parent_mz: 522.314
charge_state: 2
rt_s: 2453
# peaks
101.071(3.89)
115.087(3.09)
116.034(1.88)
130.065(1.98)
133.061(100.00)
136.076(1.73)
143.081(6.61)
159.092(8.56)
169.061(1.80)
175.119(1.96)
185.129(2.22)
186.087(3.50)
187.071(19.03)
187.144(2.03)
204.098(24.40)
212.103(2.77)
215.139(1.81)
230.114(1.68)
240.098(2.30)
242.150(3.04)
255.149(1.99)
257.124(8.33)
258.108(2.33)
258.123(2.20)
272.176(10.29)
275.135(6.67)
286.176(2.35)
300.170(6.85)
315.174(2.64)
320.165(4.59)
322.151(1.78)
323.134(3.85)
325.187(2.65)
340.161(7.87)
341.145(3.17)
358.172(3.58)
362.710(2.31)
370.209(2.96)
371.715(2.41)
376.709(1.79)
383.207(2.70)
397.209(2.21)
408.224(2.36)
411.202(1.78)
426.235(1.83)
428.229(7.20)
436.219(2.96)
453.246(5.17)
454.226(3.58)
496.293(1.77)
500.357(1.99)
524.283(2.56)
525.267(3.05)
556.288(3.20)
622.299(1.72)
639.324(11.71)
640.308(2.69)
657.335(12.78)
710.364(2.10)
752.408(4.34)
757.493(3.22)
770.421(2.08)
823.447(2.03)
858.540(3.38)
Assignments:
- b2-NH3, 169.061
- y1, 175.119
- b2, 186.087
- y4, 500.357
- y7, 757.493
- y8, 858.540
Best hit: ANTGSLVLLR
Confidence: 90%
Also possible: none
Calculated mass: 1042.6135 Da; Matched intensity: 4%; Measured neutral mass: 1042.613 Da; Order taken from the database: A1-N2, G4-L6, V7-L9

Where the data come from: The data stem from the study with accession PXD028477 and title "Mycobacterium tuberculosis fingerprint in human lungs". The study covers Homo sapiens and Mycobacterium tuberculosis H37Rv. Sample conditions: material: exhaled breath condensate; extract: total protein, trypsin digest. The protease here was trypsin. Source instrument: Q Exactive HF-X.